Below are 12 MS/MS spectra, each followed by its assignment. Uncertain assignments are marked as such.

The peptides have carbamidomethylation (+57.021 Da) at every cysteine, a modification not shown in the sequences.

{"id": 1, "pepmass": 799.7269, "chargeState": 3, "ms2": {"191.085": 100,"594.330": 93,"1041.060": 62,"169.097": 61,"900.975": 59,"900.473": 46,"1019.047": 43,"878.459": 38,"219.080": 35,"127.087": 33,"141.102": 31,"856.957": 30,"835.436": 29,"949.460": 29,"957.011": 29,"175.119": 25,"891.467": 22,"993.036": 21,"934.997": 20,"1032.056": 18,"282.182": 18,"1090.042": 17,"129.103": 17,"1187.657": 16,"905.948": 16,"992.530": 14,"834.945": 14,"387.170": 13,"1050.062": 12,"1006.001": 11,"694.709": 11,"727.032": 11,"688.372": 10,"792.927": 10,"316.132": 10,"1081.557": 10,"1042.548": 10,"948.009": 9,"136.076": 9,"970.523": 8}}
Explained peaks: no assignments
Candidates: unknown
Precursor neutral mass: 2396.159 Da

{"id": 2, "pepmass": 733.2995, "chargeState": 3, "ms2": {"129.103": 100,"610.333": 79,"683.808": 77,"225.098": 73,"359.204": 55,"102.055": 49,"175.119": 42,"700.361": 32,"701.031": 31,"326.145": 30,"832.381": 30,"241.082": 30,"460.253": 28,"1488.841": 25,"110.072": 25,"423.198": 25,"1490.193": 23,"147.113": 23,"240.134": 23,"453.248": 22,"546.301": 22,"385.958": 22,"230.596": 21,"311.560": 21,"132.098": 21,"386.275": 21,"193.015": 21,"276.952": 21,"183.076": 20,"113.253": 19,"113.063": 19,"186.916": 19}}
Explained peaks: no assignments
Candidates: unassigned
Precursor neutral mass: 2196.877 Da

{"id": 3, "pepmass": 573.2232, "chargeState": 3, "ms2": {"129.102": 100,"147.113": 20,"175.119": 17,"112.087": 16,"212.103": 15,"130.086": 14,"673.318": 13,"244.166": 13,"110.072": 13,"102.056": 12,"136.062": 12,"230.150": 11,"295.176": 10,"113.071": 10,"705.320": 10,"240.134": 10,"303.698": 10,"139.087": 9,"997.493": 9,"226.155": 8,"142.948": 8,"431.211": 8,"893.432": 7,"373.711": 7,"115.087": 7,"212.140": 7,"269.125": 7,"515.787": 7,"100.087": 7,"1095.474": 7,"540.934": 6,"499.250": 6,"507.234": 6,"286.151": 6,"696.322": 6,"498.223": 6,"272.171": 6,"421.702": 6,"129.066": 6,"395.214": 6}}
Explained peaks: no assignments
Candidates: unidentified
Precursor neutral mass: 1716.648 Da

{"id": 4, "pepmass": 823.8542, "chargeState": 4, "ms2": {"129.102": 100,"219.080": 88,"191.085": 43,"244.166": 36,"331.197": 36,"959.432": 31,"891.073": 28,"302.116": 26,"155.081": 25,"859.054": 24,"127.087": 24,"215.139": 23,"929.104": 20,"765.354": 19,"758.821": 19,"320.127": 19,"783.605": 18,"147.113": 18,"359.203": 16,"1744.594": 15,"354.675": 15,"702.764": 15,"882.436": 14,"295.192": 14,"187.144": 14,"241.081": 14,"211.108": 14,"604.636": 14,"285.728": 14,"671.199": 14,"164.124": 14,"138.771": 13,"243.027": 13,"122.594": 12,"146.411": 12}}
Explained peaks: no assignments
Candidates: unknown
Precursor neutral mass: 3291.388 Da

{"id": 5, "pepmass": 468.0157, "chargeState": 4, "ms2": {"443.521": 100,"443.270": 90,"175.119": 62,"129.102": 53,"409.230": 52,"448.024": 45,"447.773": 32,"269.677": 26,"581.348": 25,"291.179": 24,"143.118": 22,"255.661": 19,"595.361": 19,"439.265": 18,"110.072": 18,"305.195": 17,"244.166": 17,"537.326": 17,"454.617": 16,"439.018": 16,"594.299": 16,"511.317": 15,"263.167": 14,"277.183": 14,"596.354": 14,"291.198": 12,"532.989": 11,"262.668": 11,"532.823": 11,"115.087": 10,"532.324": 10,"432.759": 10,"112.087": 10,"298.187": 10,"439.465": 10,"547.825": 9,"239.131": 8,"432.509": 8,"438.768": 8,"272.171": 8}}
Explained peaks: no assignments
Candidates: not identified
Precursor neutral mass: 1868.034 Da

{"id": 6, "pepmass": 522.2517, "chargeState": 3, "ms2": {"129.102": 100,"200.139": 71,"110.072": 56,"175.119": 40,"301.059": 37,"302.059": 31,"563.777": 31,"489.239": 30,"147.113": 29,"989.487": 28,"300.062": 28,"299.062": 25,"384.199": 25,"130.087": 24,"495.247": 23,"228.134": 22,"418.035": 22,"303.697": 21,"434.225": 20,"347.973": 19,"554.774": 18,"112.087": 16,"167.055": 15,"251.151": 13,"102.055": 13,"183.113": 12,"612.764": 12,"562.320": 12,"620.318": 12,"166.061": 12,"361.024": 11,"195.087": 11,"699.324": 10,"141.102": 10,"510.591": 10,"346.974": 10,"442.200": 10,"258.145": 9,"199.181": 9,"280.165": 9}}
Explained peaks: no assignments
Candidates: unknown
Precursor neutral mass: 1563.733 Da

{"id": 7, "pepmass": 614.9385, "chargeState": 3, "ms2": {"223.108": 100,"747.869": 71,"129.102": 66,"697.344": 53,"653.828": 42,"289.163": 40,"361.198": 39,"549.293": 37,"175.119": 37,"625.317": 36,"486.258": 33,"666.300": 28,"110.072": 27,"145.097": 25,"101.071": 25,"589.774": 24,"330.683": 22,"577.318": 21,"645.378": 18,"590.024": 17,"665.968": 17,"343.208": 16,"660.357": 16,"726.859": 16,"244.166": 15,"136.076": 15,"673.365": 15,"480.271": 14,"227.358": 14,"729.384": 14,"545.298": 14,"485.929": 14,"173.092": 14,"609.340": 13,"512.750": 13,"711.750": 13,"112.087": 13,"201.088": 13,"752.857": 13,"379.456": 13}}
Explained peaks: no assignments
Candidates: not identified
Precursor neutral mass: 1841.794 Da

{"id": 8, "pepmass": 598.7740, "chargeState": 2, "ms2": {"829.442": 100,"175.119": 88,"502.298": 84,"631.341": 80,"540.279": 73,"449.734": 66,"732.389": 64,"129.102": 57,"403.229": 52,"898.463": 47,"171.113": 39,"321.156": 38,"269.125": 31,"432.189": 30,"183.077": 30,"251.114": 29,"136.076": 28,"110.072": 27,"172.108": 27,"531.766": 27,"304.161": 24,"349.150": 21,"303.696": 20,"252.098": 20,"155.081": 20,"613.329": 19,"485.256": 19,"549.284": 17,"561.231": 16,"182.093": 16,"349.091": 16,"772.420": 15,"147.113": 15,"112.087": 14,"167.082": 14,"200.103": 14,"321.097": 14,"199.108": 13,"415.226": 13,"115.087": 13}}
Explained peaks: no assignments
Candidates: unidentified
Precursor neutral mass: 1195.533 Da

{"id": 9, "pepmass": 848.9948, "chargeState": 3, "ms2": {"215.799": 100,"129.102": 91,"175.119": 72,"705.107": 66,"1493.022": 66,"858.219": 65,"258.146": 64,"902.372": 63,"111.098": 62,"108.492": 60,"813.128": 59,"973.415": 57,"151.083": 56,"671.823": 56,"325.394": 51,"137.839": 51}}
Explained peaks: no assignments
Candidates: unknown
Precursor neutral mass: 2543.963 Da

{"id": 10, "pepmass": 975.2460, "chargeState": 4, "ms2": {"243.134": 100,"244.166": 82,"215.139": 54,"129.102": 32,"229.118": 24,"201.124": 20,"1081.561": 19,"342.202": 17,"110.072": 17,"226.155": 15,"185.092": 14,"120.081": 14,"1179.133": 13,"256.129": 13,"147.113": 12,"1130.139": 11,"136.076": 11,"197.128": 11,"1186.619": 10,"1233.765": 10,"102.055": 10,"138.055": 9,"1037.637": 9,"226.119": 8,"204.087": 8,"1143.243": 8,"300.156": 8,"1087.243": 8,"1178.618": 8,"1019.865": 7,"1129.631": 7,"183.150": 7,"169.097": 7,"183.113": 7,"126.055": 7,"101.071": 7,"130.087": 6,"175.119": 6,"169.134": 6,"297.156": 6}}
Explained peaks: no assignments
Candidates: unidentified
Precursor neutral mass: 3896.955 Da

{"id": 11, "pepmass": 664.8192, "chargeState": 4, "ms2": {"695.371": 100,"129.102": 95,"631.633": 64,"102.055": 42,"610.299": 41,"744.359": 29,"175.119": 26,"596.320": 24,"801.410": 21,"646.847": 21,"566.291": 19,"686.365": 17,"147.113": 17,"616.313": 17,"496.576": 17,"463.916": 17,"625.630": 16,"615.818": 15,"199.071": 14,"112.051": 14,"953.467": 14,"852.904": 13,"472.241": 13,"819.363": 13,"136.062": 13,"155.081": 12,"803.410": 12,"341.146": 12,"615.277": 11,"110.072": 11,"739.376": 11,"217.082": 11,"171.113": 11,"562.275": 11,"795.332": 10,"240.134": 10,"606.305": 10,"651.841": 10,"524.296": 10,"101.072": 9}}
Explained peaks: no assignments
Candidates: unassigned
Precursor neutral mass: 2655.248 Da

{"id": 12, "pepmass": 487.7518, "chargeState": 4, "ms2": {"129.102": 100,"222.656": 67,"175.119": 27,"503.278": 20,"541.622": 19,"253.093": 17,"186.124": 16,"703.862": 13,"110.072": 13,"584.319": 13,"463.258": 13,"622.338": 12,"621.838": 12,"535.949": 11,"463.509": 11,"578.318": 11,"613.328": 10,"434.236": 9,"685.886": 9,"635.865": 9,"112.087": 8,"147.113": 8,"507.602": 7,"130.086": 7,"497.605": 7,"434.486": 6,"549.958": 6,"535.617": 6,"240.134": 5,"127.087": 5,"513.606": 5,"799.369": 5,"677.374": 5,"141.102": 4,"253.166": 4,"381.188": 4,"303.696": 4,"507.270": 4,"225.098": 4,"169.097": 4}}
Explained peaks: no assignments
Candidates: unknown
Precursor neutral mass: 1946.978 Da

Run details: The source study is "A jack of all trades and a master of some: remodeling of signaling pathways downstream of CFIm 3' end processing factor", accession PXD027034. Sample species: Homo sapiens. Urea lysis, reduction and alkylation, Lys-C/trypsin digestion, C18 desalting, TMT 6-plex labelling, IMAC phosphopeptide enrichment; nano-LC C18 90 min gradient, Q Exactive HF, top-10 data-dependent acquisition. Mass spectrometer: Q Exactive HF.